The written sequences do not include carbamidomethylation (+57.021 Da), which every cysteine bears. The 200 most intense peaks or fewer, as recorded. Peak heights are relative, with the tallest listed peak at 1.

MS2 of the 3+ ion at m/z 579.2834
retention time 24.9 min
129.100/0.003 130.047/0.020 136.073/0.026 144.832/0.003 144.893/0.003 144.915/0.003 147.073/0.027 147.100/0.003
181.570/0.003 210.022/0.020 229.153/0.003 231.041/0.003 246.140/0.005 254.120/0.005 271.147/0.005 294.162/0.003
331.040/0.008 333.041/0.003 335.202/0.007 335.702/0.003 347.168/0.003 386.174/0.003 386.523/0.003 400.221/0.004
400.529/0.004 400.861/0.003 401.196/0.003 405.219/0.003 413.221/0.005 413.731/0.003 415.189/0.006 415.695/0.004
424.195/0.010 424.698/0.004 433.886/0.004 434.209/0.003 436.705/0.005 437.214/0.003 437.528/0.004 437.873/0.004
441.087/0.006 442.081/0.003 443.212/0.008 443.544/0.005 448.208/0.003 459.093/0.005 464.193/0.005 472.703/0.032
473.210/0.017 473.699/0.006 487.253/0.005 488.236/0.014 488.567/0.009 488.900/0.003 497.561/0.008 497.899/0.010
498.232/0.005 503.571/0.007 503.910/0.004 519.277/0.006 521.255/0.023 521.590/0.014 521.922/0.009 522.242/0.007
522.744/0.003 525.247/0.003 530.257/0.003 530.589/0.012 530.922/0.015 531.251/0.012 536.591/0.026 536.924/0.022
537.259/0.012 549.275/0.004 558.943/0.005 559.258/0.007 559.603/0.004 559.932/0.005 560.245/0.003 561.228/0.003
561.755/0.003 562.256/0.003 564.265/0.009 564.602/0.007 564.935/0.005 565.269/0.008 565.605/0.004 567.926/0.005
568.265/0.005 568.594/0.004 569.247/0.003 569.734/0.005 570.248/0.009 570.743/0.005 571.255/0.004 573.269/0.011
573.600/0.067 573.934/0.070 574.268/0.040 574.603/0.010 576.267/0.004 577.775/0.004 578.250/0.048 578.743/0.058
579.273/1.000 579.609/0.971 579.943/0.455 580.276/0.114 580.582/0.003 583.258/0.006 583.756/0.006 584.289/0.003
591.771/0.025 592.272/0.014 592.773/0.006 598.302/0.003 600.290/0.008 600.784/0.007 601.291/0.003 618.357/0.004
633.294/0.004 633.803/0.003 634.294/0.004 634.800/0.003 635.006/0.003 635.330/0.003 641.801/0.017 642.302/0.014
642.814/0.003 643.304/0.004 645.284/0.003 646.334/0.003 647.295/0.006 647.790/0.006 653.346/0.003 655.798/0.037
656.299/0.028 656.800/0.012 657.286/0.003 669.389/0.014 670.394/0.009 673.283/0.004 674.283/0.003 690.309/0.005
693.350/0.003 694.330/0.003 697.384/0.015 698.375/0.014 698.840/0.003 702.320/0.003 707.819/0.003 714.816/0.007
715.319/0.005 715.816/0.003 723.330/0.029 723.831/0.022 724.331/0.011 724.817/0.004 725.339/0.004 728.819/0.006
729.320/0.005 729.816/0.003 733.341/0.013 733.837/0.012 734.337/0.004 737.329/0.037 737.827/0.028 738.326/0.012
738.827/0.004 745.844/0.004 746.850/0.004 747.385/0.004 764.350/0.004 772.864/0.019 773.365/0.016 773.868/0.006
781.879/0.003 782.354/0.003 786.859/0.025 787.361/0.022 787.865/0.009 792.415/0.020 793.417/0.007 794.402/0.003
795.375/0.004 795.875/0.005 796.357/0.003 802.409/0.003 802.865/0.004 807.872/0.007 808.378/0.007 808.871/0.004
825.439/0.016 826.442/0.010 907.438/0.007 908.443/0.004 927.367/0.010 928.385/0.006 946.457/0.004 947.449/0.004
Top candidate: NRCQNRDVRQYVQ 99%
PTMs: only the fixed ones | Molecular formula: C69H114N28O23S | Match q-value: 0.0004 | Species: Homo sapiens | Measured neutral mass: 1734.828 Da | Order not shown by the fragments: N1-R2, C3-N5, Q10-Y11
Peak assignments:
- 147.073: y(1)
- 246.140: y(2)
- 693.350: y(5)
- 792.415: y(6)
- 907.438: y(7)
- 733.341: y(11)^2
- 271.147: b(2)
- 673.283: b(5)
- 415.189: b(6)^2
- 472.703: b(7)^2
- 522.242: b(8)^2
- 600.290: b(9)^2
- 745.844: b(11)^2
- 795.375: b(12)^2
- 130.047: y(1)-NH3
- 724.817: y(11)-NH3^2
- 802.865: y(12)-NH3^2
- 254.120: b(2)-NH3
- 927.367: b(7)-NH3
- 464.193: b(7)-NH3^2
- 591.771: b(9)-NH3^2
- 655.798: b(10)-NH3^2
- 737.329: b(11)-NH3^2
- 786.859: b(12)-NH3^2
- 645.284: a(5)
- 573.269: prec-H2O^3
- 573.600: prec-NH3^3
- 579.273: prec^3
- 386.174: int. NRD
- 136.073: immonium Y
- 415.695: b(6)^2 13C
- 522.744: b(8)^2 13C
- 573.934: prec-NH3^3 13C
- 574.268: prec-NH3^3 13C2
- 574.603: prec-NH3^3 13C3
- 579.609: prec^3 13C
- 579.943: prec^3 13C2
- 580.276: prec^3 13C3
- 592.272: b(9)-NH3^2 13C
- 592.773: b(9)-NH3^2 13C2
- 656.299: b(10)-NH3^2 13C
- 656.800: b(10)-NH3^2 13C2
- 674.283: b(5) 13C
- 733.837: y(11)^2 13C
- 734.337: y(11)^2 13C2
- 737.827: b(11)-NH3^2 13C
- 738.326: b(11)-NH3^2 13C2
- 738.827: b(11)-NH3^2 13C3
- 787.361: b(12)-NH3^2 13C
- 787.865: b(12)-NH3^2 13C2
- 793.417: y(6) 13C
- 795.875: b(12)^2 13C
- 908.443: y(7) 13C

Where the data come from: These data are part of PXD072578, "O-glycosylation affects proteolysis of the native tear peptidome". The origin of the sample is Homo sapiens. Recorded for this sample: material: tear fluid; extract: endogenous peptides (10 kDa filtrate). These are peptides measured without any protease digest. Spectra were acquired by HCD fragmentation; the instrument was Orbitrap Eclipse.